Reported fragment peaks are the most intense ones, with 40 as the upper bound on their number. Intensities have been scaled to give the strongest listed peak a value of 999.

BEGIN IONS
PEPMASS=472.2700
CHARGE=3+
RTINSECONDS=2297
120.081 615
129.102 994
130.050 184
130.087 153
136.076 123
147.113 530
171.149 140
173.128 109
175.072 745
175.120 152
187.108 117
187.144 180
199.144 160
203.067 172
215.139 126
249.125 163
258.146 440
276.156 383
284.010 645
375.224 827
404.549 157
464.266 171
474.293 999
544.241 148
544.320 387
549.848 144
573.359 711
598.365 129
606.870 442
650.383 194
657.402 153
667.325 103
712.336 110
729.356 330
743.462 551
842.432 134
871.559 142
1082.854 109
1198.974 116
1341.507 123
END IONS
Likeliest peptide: N(+0.98)SNNLKGIVVVEK (secure)
Chemical formula: C61H107N17O21
Calculated monoisotopic mass: 1413.7827 Da
Matched intensity: 70%
Residues the ladder does not order: N4-L5
Fragment assignments:
y1	147.11
y2	276.16
y3	375.22
y4	474.29
y5	573.36
y7	743.46
y8	871.56
y10^2	549.85
y11^2	606.87
y12^2	650.38
b2	203.07
b5	544.24
b7	729.36
b8	842.43
y1-H2O	129.10
y1-NH3	130.09
y2-H2O	258.15
y11-NH3^2	598.37
b7-NH3	712.34
a2	175.07
internal VV-CO	171.15
internal VV	199.14

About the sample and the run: The sample under study is from Homo sapiens. The protease used was trypsin. These are HCD spectra.